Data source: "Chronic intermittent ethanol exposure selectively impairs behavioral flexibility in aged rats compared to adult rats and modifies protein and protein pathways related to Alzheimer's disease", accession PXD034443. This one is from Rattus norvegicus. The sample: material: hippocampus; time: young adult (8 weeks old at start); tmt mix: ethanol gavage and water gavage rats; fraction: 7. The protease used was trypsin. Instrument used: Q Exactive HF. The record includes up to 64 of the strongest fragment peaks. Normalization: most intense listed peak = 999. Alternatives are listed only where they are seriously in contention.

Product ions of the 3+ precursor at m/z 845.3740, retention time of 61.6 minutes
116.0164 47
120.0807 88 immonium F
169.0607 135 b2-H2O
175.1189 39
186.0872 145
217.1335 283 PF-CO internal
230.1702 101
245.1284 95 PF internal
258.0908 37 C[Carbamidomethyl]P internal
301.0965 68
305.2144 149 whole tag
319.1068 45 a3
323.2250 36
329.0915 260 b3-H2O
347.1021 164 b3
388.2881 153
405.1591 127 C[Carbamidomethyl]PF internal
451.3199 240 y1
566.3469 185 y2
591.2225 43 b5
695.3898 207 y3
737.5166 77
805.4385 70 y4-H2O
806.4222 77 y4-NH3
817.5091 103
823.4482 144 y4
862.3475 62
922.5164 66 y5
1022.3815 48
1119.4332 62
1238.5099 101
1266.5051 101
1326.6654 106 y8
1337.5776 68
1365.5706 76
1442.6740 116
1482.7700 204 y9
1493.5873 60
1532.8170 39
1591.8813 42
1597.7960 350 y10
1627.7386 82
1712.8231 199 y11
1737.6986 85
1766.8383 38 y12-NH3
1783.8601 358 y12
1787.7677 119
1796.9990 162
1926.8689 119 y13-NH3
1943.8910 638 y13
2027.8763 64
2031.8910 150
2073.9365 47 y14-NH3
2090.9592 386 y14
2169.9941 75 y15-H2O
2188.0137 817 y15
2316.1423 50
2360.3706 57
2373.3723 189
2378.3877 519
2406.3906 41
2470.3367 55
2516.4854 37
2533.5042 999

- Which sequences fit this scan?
  EGC[Carbamidomethyl]PFC[Carbamidomethyl]ADDRPC[Carbamidomethyl]FVQEDK[TMTpro]
Assignment confidence: confident